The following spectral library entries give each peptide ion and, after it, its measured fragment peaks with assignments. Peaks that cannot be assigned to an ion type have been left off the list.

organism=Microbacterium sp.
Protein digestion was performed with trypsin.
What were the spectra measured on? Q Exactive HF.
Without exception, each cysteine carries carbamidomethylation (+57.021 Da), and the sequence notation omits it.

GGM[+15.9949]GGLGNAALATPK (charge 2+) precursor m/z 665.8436
- 129.102 309 y1-H2O
- 130.086 58 y1-NH3
- 143.118 519 internal GL-CO
- 147.113 314 y1
- 171.113 238 internal GL
- 172.072 53 internal GN
- 198.087 80 b3-CH4SO
- 205.064 171 internal GM[+15.9949]
- 226.155 151 y2-H2O
- 244.166 999 y2
- 262.086 297 b3
- 312.129 372 b5-CH4SO
- 319.107 66 b4
- 345.214 385 y3
- 376.126 125 b5
- 398.242 67 y4-H2O
- 416.251 155 y4
- 425.215 355 b6-CH4SO
- 471.205 69 b6-H2O
- 529.332 156 y5
- 600.373 194 y6
- 671.410 158 y7
- 785.450 165 y8
- 824.463 66 y9-H2O
- 842.473 806 y9
- 955.560 239 y10
- 1012.581 163 y11
- 1069.603 521 y12
Conf.: 0.99

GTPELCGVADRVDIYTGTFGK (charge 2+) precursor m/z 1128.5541
- 186.124 152 y2-H2O
- 204.134 682 y2
- 227.101 682 internal PE
- 340.186 200 internal PEL
- 351.201 999 y3
- 385.170 109 b4
- 452.250 178 y4
- 500.218 127 internal PELC
- 509.272 507 y5
- 610.316 497 y6
- 773.383 610 y7
- 886.466 409 y8
- 1256.647 455 y11
- 1370.628 808 b13
- 1371.681 155 y12
- 1442.724 363 y13
- 1483.710 210 b14
- 1598.817 490 y15
- 1646.784 612 b15
- 1729.831 346 b16-H2O
- 1747.840 209 b16
- 1758.837 486 y16
- 1804.872 120 b17
- 1905.877 143 b18
- 2024.957 132 a19
- 2052.941 184 b19
Conf.: 0.99